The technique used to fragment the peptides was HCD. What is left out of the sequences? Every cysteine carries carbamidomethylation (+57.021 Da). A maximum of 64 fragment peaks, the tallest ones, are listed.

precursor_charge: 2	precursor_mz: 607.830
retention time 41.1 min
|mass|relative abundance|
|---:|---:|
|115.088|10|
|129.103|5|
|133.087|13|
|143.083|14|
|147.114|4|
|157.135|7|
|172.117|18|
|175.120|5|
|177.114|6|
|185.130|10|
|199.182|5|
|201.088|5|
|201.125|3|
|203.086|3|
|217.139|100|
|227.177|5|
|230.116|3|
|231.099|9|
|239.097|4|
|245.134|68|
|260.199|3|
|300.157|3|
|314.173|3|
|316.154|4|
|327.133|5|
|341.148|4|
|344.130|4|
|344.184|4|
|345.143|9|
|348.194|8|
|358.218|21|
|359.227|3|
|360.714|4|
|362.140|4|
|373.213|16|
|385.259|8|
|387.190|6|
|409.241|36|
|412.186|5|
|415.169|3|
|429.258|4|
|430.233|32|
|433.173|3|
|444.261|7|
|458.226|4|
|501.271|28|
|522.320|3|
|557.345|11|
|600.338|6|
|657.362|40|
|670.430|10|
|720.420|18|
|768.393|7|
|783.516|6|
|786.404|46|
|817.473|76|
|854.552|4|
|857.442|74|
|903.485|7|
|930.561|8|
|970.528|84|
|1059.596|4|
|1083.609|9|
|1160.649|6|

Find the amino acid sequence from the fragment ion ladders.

Converting the precursor at m/z 607.830 (2+) to neutral mass gives 1213.645 Da.

y ions: C-terminus first, starting mass water plus a proton (19.018):
y1 147.114: +128.096 = K
y3 373.213: +226.099 = a gap (could be E + P, in either order)
y4 430.233: +57.020 = G
y5 501.271: +71.038 = A
y6 600.338: +99.067 = V
y7 657.362: +57.024 = G
y8 786.404: +129.042 = E
y9 857.442: +71.038 = A
y10 970.528: +113.086 = L/I
y11 1083.609: +113.081 = L/I
Step from the last y ion to MH+: 131.04 = M

We read the b series from the N-terminus, starting from a proton (1.007):
b2 245.134: +244.127 = a gap (could be F + P, or L/I + M, in either order)
b3 358.218: +113.084 = L/I
b4 429.258: +71.040 = A

Reading, N- to C-terminus: MLLAEGVAG[gap 226.099]K (unresolved stretches are given as masses). Any L could be I.

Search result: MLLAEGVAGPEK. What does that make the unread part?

PE weighs 226.095, for the gap of 226.099.
The peptide's calculated mass is 1213.638 Da.

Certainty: high
Marked peaks:
217.139,a(2)
970.528,y(10)
857.442,y(9)
245.134,b(2)
786.404,y(8)
657.362,y(7)
430.233,y(4)
501.271,y(5)
358.218,b(3)
373.213,y(3)
185.130,internal-LA
1083.609,y(11)
157.135,internal-LA-CO
768.393,y(8)-H2O
600.338,y(6)
199.182,internal-LL-CO
201.088,internal-AE
129.103,y(1)-H2O
227.177,internal-LL
147.114,y(1)
429.258,b(4)
314.173,internal-LAE